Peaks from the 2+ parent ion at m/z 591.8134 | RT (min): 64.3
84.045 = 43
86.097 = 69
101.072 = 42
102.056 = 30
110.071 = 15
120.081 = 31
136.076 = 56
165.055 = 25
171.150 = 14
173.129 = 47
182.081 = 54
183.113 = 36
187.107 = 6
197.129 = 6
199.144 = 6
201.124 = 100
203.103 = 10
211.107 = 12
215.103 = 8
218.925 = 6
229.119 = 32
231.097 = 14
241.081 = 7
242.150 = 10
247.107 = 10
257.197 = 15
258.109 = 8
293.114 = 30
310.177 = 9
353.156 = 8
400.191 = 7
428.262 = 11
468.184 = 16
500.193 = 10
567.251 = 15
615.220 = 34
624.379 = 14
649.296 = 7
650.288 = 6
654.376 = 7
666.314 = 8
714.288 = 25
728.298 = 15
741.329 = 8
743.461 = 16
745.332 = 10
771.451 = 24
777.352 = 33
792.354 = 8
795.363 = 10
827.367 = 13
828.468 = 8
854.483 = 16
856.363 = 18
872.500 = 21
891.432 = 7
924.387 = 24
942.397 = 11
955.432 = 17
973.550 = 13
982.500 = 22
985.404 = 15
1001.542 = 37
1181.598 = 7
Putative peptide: TVARPVFTEY
Est. probability: 0.99
Modified residues: none
Calculated mass: 1181.6081 Da
Precursor error: +3.5 ppm
Backbone bonds with an ion: 6 of 9
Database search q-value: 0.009
From protein: Rho-related BTB domain-containing protein 3 (RHOBTB3, O94955)
Precursor neutral mass: 1181.612 Da
Assigned peaks:
imm E-H2O 84.045
imm E 102.056
imm F 120.081
imm Y 136.076
a2 173.129
y1 182.081
b2-H2O 183.113
b2 201.124
y2-H2O 293.114
b4 428.262
b6 624.379
a7 743.461
b7 771.451
b8-H2O 854.483
b8 872.500
a9 973.550
y8 982.500
b9 1001.542

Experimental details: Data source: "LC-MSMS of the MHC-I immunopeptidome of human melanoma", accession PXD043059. The sample is from Homo sapiens. The sample: extract: MHC class I immunoprecipitated peptides. Take into account that no protease digestion was applied to these peptides. Measurements were performed with orbitrap as the instrument.